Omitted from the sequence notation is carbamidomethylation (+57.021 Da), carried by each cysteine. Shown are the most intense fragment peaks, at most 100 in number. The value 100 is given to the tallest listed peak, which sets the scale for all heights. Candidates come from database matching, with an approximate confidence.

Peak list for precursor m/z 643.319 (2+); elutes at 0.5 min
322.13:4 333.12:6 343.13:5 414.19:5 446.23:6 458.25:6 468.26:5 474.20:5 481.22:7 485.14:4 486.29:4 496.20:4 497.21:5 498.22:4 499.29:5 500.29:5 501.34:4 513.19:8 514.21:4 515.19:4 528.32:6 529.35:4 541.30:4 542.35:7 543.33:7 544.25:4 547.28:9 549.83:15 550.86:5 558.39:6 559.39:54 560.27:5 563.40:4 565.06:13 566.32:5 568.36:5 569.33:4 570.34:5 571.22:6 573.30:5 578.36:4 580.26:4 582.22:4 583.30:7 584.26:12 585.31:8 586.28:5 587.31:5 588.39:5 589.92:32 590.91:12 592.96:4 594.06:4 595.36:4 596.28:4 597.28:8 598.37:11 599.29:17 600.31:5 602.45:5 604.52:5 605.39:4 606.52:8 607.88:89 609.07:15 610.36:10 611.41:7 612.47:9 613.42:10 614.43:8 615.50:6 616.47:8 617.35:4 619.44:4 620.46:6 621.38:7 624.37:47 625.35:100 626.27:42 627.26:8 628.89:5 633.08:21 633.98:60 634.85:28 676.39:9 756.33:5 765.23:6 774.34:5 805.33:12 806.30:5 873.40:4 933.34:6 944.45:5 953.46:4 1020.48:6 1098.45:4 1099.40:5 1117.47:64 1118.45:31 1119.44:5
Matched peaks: y_11^2 (607.88); y_10 (1117.47); precursor-H2O^2 (633.98); y_10^2 (559.39); y_10 isotope (1118.45); y_7 (805.33); b_6 (610.36); y_5 (547.28); y_6 (676.39); b_5 (481.22); y_9 (1020.48); y_8 (933.34); y_3 (333.12); y_4 (446.23); y_7 isotope (806.30); b_9 (953.46)
Proposed sequence: APPSQEETLASR, 0.99
Molecular formula: C53H88N16O21
Matched intensity: 34%
Backbone bonds with an ion: 9 of 11
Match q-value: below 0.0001
Residues the ladder does not order: A10-R12

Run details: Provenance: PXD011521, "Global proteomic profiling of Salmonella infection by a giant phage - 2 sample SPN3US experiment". Protease: trypsin. What were the spectra measured on? LTQ Orbitrap Velos. Fragment tolerance: 0.5 m/z.